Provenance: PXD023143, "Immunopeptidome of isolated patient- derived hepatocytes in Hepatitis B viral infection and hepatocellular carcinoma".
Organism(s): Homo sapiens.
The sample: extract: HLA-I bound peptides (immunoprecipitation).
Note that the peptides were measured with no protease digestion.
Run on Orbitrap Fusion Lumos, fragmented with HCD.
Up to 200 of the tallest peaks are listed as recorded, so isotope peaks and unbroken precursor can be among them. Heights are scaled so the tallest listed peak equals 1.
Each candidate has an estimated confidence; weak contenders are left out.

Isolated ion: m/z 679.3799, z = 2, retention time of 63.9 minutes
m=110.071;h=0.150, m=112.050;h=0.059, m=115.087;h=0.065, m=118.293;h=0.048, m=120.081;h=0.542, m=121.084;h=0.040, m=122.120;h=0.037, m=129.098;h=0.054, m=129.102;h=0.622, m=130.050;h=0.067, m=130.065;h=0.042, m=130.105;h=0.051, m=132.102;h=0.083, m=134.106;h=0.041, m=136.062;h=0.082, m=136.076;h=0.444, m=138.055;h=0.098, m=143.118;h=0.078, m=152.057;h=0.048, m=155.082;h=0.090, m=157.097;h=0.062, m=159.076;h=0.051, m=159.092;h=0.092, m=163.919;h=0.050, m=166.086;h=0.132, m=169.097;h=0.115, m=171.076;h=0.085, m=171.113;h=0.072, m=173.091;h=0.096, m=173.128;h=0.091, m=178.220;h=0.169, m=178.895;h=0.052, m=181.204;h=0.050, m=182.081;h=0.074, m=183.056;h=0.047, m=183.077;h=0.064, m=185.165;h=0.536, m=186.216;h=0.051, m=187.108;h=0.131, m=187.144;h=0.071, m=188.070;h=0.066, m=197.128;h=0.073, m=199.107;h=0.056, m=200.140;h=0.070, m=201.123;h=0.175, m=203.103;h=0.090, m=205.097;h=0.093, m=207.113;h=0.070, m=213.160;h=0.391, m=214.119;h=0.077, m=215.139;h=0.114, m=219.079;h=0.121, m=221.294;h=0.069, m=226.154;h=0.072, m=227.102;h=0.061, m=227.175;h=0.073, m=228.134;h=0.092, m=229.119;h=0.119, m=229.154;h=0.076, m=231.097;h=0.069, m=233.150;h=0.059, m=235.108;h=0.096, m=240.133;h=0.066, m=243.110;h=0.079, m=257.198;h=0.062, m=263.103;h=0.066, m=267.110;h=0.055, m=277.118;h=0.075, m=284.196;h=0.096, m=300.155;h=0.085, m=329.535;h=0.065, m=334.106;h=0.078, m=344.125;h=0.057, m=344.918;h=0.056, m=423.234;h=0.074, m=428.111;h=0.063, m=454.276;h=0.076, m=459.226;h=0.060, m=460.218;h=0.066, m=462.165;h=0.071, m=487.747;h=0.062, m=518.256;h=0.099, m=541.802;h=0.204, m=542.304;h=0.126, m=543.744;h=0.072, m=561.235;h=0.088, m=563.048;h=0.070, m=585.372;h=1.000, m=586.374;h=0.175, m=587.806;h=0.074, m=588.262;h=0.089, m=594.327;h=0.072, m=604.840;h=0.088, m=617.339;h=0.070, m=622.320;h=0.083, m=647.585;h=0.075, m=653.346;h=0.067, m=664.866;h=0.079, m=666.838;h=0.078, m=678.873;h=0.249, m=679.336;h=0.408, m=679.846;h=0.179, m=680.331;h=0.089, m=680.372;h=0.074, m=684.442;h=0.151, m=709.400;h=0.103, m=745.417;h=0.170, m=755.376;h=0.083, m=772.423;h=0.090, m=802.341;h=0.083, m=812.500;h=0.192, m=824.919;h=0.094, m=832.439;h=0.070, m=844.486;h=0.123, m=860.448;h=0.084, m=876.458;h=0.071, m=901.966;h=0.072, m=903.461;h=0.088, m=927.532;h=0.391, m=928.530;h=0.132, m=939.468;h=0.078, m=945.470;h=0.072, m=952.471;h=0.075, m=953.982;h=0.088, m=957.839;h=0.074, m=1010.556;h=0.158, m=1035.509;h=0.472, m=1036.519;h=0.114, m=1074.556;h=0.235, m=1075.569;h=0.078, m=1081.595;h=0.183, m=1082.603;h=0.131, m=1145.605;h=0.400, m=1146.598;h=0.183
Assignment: VLAM[Oxidation]DQVPRVTI (prob. 0.99)
Modified residues: oxidation on M4
Chemical formula: C59H104N16O18S
Precursor error: +1.3 ppm
Organism: Homo sapiens
Observed mass: 1356.745 Da
Residues the ladder does not order: V1-L2, P8-V10
Peak assignments:
y(5): 585.372
a(2): 185.165
y(10): 1145.605
b(2): 213.160
y(8): 927.532
y(9): 1074.556
y(7): 812.500
y(10)-CH4SO: 1081.595
y(5) 13C: 586.374
y(6): 684.442
y(8) 13C: 928.530
y(10)-CH4SO 13C: 1082.603
y(2)-H2O: 215.139
b(3): 284.196
y(1): 132.102
b(7)-H2O: 755.376
int(AM[Oxidation]D): 334.106
y(9) 13C: 1075.569
int(PRVT): 454.276
int(AM[Oxidation]DQ): 462.165
y(2): 233.150